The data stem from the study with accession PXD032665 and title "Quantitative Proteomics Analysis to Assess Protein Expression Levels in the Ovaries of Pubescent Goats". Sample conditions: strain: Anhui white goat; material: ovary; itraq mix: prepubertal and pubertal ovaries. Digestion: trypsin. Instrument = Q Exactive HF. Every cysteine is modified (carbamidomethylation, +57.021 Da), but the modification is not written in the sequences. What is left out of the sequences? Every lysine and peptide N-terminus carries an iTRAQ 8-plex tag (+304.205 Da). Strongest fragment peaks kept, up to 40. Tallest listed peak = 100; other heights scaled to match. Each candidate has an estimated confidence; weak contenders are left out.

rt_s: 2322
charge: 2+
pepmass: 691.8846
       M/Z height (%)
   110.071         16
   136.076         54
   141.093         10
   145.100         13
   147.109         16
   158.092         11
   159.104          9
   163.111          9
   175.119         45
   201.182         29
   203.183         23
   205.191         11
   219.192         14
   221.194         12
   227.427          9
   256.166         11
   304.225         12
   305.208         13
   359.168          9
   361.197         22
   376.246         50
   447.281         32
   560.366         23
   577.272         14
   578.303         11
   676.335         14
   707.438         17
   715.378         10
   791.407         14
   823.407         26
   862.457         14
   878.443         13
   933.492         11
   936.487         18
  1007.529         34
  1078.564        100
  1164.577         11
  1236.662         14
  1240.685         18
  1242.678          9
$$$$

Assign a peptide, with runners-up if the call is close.
AALFVSNNSR (99%)

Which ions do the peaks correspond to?
376.246 b1+, 175.119 y1+, 1007.529 y9+, 447.281 b2+, 823.407 y7+, 560.366 b3+, 936.487 y8+, 707.438 b4+, 676.335 y6+, 577.272 y5+, 158.092 y1-NH3+, 359.168 y3-NH3+
Probable second peptide in the scan: SGEVGGAAYVYINQQGR [z=3] - 578.303 b3+, 715.378 y6+, 862.457 b7+, 878.443 y7+, 933.492 b8+